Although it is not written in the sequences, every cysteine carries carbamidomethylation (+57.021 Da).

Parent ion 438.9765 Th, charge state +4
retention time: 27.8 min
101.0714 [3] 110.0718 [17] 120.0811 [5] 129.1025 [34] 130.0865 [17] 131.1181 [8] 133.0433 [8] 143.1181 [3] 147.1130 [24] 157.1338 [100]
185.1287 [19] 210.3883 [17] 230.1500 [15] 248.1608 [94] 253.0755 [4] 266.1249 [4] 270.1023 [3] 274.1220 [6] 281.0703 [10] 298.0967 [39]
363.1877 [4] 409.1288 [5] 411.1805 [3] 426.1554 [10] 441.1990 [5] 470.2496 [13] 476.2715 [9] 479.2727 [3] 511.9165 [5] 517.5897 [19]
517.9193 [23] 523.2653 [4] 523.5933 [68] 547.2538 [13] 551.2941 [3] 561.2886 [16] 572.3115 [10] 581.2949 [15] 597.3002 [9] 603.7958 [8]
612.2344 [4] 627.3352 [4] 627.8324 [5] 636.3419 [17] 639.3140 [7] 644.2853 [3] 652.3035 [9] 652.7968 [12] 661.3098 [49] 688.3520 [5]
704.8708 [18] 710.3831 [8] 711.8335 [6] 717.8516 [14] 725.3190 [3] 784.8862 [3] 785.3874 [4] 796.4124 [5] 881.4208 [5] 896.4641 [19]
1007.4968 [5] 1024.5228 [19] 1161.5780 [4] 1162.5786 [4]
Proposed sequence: ALCHQWLRPDLN(deam)TK, probability 99%
Elemental formula: C77H121N23O22S; Calculated monoisotopic mass: 1751.8777 Da; Bond coverage: 11 of 13; From protein: Zinc finger protein with KRAB and SCAN domains 8 (ZKSCAN8, Q15776); Species: Homo sapiens; Neutral mass: 1751.877 Da; Residues whose order the peaks leave open: L7-R8, P9-D10
Interpreted peaks: 101.0714 -> imm. Q; 110.0718 -> imm. H; 129.1025 -> y1-H2O+; 130.0865 -> y1-NH3+; 133.0433 -> imm. C(cam); 147.1130 -> y1+; 157.1338 -> a2+; 185.1287 -> b2+; 230.1500 -> y2-H2O+; 248.1608 -> y2+; 266.1249 -> HQ internal; 270.1023 -> CH-CO internal; 274.1220 -> LC internal; 298.0967 -> CH internal; 363.1877 -> y3+; 411.1805 -> LCH internal; 426.1554 -> CHQ internal; 441.1990 -> PDLN(deam) internal; 470.2496 -> y11+++; 476.2715 -> y4+; 479.2727 -> y8++; 523.5933 -> y12+++; 561.2886 -> y13+++; 572.3115 -> y9++; 612.2344 -> CHQW internal; 627.3352 -> y10-H2O++; 627.8324 -> y10-NH3++; 636.3419 -> y10++; 639.3140 -> b10++; 688.3520 -> y6+; 704.8708 -> y11++; 784.8862 -> y12++; 785.3874 -> y12++ isotope

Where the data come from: Biological source: Homo sapiens. The sample: strain: U2OS; material: cells; method: Q Exactive HF; fraction: F6. enzyme=trypsin. MS/MS fragmentation: HCD.